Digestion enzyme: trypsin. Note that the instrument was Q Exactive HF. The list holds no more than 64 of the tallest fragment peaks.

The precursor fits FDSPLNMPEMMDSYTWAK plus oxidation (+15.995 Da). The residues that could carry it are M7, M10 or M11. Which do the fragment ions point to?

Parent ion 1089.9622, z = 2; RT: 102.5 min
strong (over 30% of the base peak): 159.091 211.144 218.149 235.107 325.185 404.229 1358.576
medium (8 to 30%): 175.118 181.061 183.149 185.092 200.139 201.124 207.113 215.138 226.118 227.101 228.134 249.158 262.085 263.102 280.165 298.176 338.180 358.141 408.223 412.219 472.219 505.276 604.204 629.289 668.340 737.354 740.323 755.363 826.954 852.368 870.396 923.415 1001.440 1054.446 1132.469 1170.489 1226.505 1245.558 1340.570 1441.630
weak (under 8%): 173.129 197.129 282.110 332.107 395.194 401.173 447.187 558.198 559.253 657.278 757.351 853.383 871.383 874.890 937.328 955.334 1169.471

The peptide is FDSPLNM[Oxidation]PEMMDSYTWAK, with the modification on M7. Fits M7, not M10: y9 at 1132.469 and y11 at 1358.576. Supporting ion data: y8 at 1001.440, y9 at 1132.469 and y11 at 1358.576. Fit: M7, not M11.

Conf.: 99%
Fragment ions:
- 159.091: W immonium
- 183.149: PL-CO internal
- 185.092: SP internal
- 200.139: y2-H2O
- 201.124: y2-NH3
- 211.144: PL internal
- 218.149: y2
- 227.101: PE internal
- 228.134: LN internal
- 235.107: a2
- 262.085: NM[Oxidation] internal
- 263.102: b2
- 280.165: SPL-H2O internal
- 298.176: SPL internal
- 325.185: PLN internal
- 358.141: PEM internal
- 404.229: y3
- 412.219: SPLN internal
- 447.187: b4
- 472.219: PLNM[Oxidation] internal
- 505.276: y4
- 657.278: b6-NH3
- 668.340: y5
- 737.354: y6-H2O
- 755.363: y6
- 757.351: b7-CH4SO
- 870.396: y7
- 1001.440: y8
- 1132.469: y9
- 1340.570: y11-H2O
- 1358.576: y11